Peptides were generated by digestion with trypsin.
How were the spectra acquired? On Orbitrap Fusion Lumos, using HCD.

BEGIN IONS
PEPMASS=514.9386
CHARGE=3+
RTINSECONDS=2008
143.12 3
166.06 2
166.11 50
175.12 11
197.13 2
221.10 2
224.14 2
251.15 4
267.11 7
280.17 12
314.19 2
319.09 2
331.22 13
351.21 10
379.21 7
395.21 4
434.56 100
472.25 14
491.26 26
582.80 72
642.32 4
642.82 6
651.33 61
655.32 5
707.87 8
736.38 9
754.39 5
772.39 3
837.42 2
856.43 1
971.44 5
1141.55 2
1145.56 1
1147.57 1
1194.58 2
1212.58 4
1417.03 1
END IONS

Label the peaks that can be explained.
y2++ = 166.11 | y1 = 175.12 | b3-H2O = 224.14 | internal-LH = 251.15 | internal-HE = 267.11 | y4++ = 280.17 | y2-NH3 = 314.19 | y2 = 331.22 | a4 = 351.21 | b4 = 379.21 | y6++ = 395.21 | y10+++ = 434.56 | y11+++ = 472.25 | y12+++ = 491.26 | y9++ = 582.80 | y10-H2O++ = 642.32 | y10-NH3++ = 642.82 | y10++ = 651.33 | b6 = 655.32 | y11++ = 707.87 | y12++ = 736.38 | b7 = 754.39 | y6-NH3 = 772.39 | b8-H2O = 837.42 | y9-NH3 = 1147.57 | b11-H2O = 1194.58 | b11 = 1212.58

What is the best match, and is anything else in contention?
AGLHEFVTELDRR
Match probability: 99%